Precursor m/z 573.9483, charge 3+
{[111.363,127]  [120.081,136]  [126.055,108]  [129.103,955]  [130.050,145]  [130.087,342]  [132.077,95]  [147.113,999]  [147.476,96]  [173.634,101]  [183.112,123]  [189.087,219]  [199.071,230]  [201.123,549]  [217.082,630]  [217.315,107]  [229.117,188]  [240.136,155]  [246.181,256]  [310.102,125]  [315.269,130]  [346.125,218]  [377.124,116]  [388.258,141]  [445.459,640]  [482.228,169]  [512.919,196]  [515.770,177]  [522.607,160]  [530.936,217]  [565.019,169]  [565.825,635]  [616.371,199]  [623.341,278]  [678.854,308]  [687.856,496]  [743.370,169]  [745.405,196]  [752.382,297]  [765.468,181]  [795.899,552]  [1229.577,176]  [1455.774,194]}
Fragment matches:
y1	147.113
y1-H2O	129.103
y10 2+	565.825
b2	217.082
y14 2+	795.899
internal-EV-CO	201.123
y12 2+	687.856
y1-NH3	130.087
y12-H2O 2+	678.854
y13 2+	752.382
y11 2+	623.341
y2	246.181
b2-H2O	199.071
a2	189.087
b3	346.125
y14 3+	530.936
y6	616.371
y7	745.405
internal-EV	229.117
y13-H2O 2+	743.370
b1	130.050
y4	388.258
Assignment: [+42.0106]-SSEEDKEKEEVAAVK (secure)
Modifications: acetylation on the N-terminus
Error: +1.2 ppm
Matched intensity: 70%
Organism: Homo sapiens

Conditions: The sample is from Homo sapiens. The peptide ions were fragmented by HCD.